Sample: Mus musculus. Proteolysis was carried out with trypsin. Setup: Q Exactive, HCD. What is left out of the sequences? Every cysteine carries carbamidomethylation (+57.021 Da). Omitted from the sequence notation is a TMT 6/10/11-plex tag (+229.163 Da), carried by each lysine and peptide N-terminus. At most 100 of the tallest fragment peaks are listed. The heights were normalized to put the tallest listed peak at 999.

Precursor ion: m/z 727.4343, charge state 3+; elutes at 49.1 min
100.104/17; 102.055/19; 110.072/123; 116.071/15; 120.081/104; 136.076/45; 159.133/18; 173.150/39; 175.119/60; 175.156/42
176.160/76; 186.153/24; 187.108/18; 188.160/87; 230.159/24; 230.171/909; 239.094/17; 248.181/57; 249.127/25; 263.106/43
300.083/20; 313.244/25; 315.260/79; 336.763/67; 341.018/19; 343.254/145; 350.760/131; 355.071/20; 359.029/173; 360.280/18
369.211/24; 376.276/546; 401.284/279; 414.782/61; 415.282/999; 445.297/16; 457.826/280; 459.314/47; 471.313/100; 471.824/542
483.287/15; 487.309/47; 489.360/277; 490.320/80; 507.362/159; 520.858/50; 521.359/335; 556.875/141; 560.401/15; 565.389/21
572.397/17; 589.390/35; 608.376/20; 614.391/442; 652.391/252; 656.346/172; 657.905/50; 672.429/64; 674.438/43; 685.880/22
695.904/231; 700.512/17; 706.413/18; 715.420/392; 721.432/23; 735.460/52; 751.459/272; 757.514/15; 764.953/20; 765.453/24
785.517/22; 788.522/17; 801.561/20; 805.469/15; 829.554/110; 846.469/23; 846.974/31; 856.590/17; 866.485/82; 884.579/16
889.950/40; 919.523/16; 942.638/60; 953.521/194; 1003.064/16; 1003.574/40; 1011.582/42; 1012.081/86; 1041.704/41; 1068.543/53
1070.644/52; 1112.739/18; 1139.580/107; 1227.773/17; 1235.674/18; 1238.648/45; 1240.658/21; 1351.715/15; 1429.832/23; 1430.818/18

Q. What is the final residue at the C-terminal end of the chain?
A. K, lysine.

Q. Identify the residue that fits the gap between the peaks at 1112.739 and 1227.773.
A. The gap equals 115.034 and corresponds to aspartate (D), which has a residue mass of 115.027.

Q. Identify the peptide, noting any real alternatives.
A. LKEIVADSDVM[Dioxidation]LK
How sure: very likely

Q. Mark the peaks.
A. 102.055 [E immonium], 230.171 [cleaved tag], 263.106 [internal VM[Dioxidation]], 315.260 [a1], 343.254 [b1], 350.760 [b2^2], 376.276 [y1], 415.282 [b3^2], 459.314 [internal KE-CO], 471.824 [b4^2], 487.309 [internal KE], 489.360 [y2], 521.359 [b5^2], 556.875 [b6^2], 614.391 [b7^2], 652.391 [y3], 657.905 [b8^2], 700.512 [b2], 706.413 [b9-H2O^2], 715.420 [b9^2], 721.432 [prec-H2O^3], 751.459 [y4], 764.953 [b10^2], 765.453 [b10^2 M+1], 801.561 [a3], 829.554 [b3], 846.469 [b11^2], 846.974 [b11^2 M+1], 866.485 [y5], 919.523 [y12^2], 942.638 [b4], 953.521 [y6], 1041.704 [b5], 1068.543 [y7], 1112.739 [b6], 1139.580 [y8], 1227.773 [b7], 1238.648 [y9], 1429.832 [b9]

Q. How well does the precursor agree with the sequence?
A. That is an error of +3.1 ppm, since the calculated m/z is 727.4320.

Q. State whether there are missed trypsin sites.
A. 1 found, after K2.

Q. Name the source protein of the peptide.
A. Cytosolic 5'-nucleotidase 3A (Nt5c3a, Q9D020), residues 165 to 177; number of other genes with the same peptide: 1.